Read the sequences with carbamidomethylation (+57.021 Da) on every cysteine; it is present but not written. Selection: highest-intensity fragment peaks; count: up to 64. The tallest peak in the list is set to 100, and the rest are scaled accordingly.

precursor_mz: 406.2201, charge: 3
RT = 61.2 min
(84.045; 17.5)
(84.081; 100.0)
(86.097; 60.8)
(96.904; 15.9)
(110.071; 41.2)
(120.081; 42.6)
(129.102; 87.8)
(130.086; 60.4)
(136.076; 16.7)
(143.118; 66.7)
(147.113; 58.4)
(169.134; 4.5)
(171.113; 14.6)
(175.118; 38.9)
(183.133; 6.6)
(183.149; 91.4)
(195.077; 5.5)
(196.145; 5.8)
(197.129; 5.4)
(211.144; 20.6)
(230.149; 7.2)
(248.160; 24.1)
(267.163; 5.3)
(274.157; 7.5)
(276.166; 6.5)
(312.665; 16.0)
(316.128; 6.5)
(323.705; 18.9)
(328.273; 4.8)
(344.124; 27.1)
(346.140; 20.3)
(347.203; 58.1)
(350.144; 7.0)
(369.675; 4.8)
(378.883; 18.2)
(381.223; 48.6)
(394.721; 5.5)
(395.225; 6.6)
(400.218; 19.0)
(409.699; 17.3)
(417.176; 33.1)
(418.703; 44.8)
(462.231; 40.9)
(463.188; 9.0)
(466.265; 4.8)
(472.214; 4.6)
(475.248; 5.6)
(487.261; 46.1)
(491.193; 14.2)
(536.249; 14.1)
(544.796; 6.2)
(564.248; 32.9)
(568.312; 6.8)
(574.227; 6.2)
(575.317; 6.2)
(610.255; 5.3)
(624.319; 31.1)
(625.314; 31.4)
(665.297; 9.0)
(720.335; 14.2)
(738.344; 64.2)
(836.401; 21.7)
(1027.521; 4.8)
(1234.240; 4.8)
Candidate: QLRPM[+15.9949]IDATR
Confidence in the match: firm
Modified residues: oxidation on M5
Molecular formula: C50H89N17O16S
Explained intensity: 23%
Precursor neutral mass: 1215.638 Da
Residues whose order the peaks leave open: L2-M5
Ions assigned:
Imm-Q-NH3 84.045
Imm-L/I 86.097
y1 175.118
y2 276.166
b5-H2O(2+) 312.665
y3 347.203
b3-NH3 381.223
prec-H2O(3+) 400.218
y4 462.231
y9(2+) 544.796
y5 575.317
b5-NH3 625.314

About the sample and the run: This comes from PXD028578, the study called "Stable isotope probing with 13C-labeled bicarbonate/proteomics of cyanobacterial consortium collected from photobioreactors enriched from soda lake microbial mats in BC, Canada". This one is from Phormidium sp. OSCR. The sample: material: cell pellet; treatment: 13C-bicarbonate (2% 13C); setting: stirred photobioreactor, 16:8 h light:dark. Digestion of the proteins employed trypsin. The mass spectrometer used was Q Exactive, with HCD as the fragmentation method.